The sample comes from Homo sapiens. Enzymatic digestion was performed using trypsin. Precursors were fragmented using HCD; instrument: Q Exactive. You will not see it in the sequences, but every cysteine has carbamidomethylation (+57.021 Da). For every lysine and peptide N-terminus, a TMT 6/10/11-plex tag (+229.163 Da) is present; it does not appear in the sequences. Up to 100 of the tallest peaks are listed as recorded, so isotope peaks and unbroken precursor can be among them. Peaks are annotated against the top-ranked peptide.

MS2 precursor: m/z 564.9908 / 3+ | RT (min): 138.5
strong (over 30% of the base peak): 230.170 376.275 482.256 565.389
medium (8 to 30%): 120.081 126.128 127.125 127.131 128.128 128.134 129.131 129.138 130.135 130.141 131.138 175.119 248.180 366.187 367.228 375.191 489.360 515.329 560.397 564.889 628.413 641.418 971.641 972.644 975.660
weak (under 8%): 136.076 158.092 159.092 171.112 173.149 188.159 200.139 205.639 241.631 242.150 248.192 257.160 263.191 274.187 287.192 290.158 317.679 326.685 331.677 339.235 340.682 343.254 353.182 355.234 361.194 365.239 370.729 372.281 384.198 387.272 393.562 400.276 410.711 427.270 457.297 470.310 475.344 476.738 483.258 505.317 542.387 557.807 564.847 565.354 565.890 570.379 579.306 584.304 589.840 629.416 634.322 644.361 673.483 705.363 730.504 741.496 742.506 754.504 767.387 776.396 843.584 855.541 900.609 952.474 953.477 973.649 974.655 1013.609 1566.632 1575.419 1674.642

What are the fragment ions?
| m/z | ion |
|---|---|
| 126.128 | tag reporter |
| 127.125 | tag reporter |
| 127.131 | tag reporter |
| 128.128 | tag reporter |
| 128.134 | tag reporter |
| 129.131 | tag reporter |
| 129.138 | tag reporter |
| 130.135 | tag reporter |
| 130.141 | tag reporter |
| 131.138 | tag reporter |
| 158.092 | y1-NH3 |
| 175.119 | y1 |
| 230.170 | cleaved tag |
| 241.631 | b2^2+ |
| 257.160 | y2-NH3 |
| 274.187 | y2 |
| 290.158 | b3^2+ |
| 331.677 | b4-H2O^2+ |
| 339.235 | a1 |
| 340.682 | b4^2+ |
| 355.234 | int. LLQ |
| 367.228 | b1 |
| 375.191 | b5-H2O^2+ |
| 384.198 | b5^2+ |
| 387.272 | y3 |
| 410.711 | b6-H2O^2+ |
| 476.738 | b7^2+ |
| 482.256 | b2 |
| 483.258 | b2 iso1 |
| 515.329 | y4 |
| 579.306 | b3 |
| 584.304 | int. PTSANL |
| 628.413 | y5 |
| 629.416 | y5 iso1 |
| 741.496 | y6 |
| 742.506 | y6 iso1 |
| 767.387 | b5 |
| 855.541 | y7 |
| 952.474 | b7 |
| 953.477 | b7 iso1 |
| 1013.609 | y9 |

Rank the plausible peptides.
HDPTSANLLQLVR, 0.99

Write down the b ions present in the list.
b1, b2, b3, b4, b5 and b7.

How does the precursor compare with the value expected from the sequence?
The expected m/z is 564.9913, making the error -0.9 ppm.

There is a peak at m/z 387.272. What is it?
It is y3 at m/z 387.272: the last 3 residues (LVR), charge 1+.

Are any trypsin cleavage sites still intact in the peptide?
Zero.